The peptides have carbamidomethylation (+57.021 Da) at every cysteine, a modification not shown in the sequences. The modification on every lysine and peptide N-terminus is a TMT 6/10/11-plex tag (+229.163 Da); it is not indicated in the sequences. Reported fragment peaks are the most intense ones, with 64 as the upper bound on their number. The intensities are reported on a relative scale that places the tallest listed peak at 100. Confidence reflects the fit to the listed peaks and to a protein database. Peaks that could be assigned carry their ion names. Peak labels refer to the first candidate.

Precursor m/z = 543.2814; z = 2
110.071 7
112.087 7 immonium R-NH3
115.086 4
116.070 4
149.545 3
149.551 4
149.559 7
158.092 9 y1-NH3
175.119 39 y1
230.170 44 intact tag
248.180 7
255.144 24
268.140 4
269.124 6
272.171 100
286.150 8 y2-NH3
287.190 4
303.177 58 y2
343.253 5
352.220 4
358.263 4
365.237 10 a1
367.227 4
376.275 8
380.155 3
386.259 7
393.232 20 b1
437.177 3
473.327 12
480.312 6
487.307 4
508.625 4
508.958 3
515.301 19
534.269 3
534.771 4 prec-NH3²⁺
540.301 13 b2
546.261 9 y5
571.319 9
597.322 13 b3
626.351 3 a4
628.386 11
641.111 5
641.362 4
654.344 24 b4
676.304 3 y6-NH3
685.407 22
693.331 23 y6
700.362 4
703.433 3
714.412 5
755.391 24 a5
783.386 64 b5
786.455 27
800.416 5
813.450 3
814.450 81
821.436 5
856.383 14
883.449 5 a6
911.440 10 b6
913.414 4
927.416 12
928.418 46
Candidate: YFGGEQR (confidence 99%)
Modified residues: only the fixed ones; Precursor error: -2.0 ppm; Share of listed intensity explained: 43%; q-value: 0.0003; From protein: Cytochrome b-c1 complex subunit 2, mitochondrial (CTHT_0007240, G0RYM7); Position in protein: 256-262; Precursor neutral mass: 1084.548 Da

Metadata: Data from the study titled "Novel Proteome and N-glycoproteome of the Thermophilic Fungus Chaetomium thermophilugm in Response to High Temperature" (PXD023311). Source species: Thermochaetoides thermophila. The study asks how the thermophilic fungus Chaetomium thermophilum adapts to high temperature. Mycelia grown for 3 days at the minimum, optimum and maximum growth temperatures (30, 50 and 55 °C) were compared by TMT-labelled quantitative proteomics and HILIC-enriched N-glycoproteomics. Sample conditions: strain: CGMCC 3.17990; material: mycelium; medium: CCM medium; time: 3 days growth; temperature: 30, 50 and 55 °C mixed in one TMT set; fraction: 7. Cleaved with trypsin. The instrument in this experiment was Q Exactive Plus; ions were fragmented by HCD.